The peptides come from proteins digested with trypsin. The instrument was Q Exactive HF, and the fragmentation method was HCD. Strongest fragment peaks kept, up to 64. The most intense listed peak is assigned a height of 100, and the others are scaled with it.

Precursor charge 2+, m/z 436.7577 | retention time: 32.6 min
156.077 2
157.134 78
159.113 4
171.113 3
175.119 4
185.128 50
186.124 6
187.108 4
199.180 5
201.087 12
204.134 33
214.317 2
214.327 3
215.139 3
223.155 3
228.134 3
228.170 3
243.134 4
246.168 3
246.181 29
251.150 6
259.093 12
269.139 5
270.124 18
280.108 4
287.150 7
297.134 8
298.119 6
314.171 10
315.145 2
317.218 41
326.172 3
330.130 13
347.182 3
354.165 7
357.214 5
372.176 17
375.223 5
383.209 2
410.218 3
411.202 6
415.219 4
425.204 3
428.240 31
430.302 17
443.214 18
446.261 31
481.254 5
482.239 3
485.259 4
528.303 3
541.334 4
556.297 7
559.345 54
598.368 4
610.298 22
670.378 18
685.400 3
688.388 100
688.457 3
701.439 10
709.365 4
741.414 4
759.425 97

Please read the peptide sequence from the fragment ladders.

The 2+ precursor ion, m/z 436.7577, has neutral mass 871.501 Da.

Beginning at water plus a proton (19.018), read the y ions from the C-terminus:
y2 204.134: +185.116 = possibly G + K (order not shown)
y3 317.218: +113.084 = L/I
y4 430.302: +113.084 = L/I
y5 559.345: +129.043 = E
y6 688.388: +129.043 = E
y7 759.425: +71.037 = A
Taking the last y ion from MH+ leaves 113.08 = L/I

b series, reading in from the N-terminus, initial value a proton (1.007):
b2 185.128: +184.121 = possibly A + L/I (order not shown)
b3 314.171: +129.043 = E
b4 443.214: +129.043 = E
b5 556.297: +113.083 = L/I
How far from the last b ion to MH+ minus water? 298.20 = an unassigned stretch

Partial sequence: LAEELL[185.116]. Each L may be isoleucine.

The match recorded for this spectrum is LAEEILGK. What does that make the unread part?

185.116 = GK (calculated 185.116)
Peptide mass: 871.501 Da (calculated).

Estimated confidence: 0.99
Identified fragments:
a2 157.134
LG internal 171.113
b2 185.128
y2-H2O 186.124
y2-NH3 187.108
AE internal 201.087
y2 204.134
EI-CO internal 215.139
EI internal 243.134
EE internal 259.093
b3 314.171
y3 317.218
AEE internal 330.130
EEI-H2O internal 354.165
EEI internal 372.176
a4 415.219
b4-H2O 425.204
y4 430.302
b4 443.214
EEIL internal 485.259
a5 528.303
y5-H2O 541.334
b5 556.297
y5 559.345
y6-H2O 670.378
y6 688.388
y7-H2O 741.414
y7 759.425